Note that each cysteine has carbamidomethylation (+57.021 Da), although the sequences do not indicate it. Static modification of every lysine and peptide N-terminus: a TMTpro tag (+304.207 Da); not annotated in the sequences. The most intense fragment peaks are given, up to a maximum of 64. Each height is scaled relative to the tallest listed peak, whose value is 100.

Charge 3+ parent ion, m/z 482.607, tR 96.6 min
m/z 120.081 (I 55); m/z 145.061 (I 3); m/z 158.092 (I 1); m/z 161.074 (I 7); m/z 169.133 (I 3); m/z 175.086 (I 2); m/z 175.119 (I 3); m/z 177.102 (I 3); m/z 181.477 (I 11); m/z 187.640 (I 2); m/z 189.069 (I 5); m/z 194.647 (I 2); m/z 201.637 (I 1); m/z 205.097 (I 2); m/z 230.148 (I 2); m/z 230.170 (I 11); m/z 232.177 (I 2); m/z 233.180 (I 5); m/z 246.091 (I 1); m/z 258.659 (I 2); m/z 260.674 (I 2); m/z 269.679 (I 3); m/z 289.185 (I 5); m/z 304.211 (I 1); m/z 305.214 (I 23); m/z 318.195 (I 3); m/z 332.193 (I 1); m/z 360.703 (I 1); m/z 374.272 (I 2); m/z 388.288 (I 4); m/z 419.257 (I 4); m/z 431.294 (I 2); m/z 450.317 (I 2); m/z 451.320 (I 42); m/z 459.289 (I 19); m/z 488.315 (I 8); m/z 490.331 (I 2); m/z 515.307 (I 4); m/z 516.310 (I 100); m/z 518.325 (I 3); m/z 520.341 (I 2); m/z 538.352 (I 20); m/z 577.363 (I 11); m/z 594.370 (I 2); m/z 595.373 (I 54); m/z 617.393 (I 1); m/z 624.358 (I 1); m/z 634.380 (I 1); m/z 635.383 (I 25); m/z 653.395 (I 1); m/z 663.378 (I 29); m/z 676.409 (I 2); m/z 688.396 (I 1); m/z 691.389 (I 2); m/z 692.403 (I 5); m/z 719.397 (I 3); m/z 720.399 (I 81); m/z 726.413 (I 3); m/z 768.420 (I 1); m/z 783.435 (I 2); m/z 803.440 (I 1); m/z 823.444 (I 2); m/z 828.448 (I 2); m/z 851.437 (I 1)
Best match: PGGFGMGSK - firm
Mods: only the fixed ones
Chemical formula: C52[13C]14H106N12[15N]4O17S
Calculated monoisotopic mass: 1444.7994 Da
Intensity explained: 85%
Cleavages seen: 7 of 8
Fragment assignments:
- 451.320: y_1+
- 538.352: y_2+
- 269.679: y_2++
- 595.373: y_3+
- 726.413: y_4+
- 783.435: y_5+
- 459.289: b_2+
- 516.310: b_3+
- 663.378: b_4+
- 720.399: b_5+
- 851.437: b_6+
- 520.341: y_2-H2O+
- 260.674: y_2-H2O++
- 577.363: y_3-H2O+
- 289.185: y_3-H2O++
- 374.272: a_1+
- 431.294: a_2+
- 488.315: a_3+
- 635.383: a_4+
- 692.403: a_5+
- 823.444: a_6+
- 145.061: internal-GS
- 161.074: internal-GM-CO
- 177.102: internal-GF-CO
- 189.069: internal-GM
- 205.097: internal-GF
- 246.091: internal-GMG
- 120.081: immonium F
- 305.214: whole tag

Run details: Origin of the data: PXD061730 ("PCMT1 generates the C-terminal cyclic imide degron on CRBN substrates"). Organisms in this study: Homo sapiens and Mus musculus. Sample conditions: run type: fraction series; material: hippocampus; tmt channels: wild type and Crbn knockout mice (4 each); fraction: 4. Protease used: trypsin. Acquired on Orbitrap Eclipse with HCD.